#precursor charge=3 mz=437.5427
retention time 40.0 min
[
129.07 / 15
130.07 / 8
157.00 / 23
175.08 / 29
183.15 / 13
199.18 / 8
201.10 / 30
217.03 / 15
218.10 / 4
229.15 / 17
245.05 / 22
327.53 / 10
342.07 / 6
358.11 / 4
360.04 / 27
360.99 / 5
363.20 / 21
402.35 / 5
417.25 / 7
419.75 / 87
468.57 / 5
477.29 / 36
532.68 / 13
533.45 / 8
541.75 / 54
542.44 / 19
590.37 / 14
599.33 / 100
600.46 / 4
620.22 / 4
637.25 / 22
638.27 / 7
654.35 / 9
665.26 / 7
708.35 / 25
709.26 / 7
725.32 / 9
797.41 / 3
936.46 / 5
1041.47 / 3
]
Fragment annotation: 175.08: y(1) | 654.35: y(5) | 327.53: y(5)²⁺ | 725.32: y(6) | 363.20: y(6)²⁺ | 419.75: y(7)²⁺ | 477.29: y(8)²⁺ | 541.75: y(9)²⁺ | 599.33: y(10)²⁺ | 229.15: b(2) | 358.11: b(3) | 417.25: y(3)-NH3 | 637.25: y(5)-NH3 | 708.35: y(6)-NH3 | 936.46: y(8)-NH3 | 532.68: y(9)-H2O²⁺ | 590.37: y(10)-H2O²⁺ | 201.10: a(2) | 638.27: y(5)-NH3 13C | 709.26: y(6)-NH3 13C
Putative peptide: LDEDLAGYCRR (confidence 99%)
Modified residues: none
Formula: C54H87N17O19S
Calculated mass: 1309.6085 Da
Error: -1.7 ppm
Intensity explained: 71%
Bonds covered: 7 of 10
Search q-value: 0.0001
Measured neutral mass: 1309.606 Da

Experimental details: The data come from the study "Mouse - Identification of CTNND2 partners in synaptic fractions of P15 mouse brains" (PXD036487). The specimen is from Mus musculus. Brain subcellular fractionation gave CHAPS-solubilised synaptic membranes; co-IP used anti-CTNND2 or IgG cross-linked to protein G magnetic beads; on-bead trypsin/LysC digestion; C18 StageTip desalting; LC-MS/MS on an Orbitrap Fusion. Sample details: strain: Swiss; material: brain synaptic membrane fraction; time: postnatal day 15. Proteolysis was carried out with trypsin. Tandem mass spectra were obtained on Orbitrap Fusion by means of HCD fragmentation. Expect fragment mass errors of up to 0.5 m/z.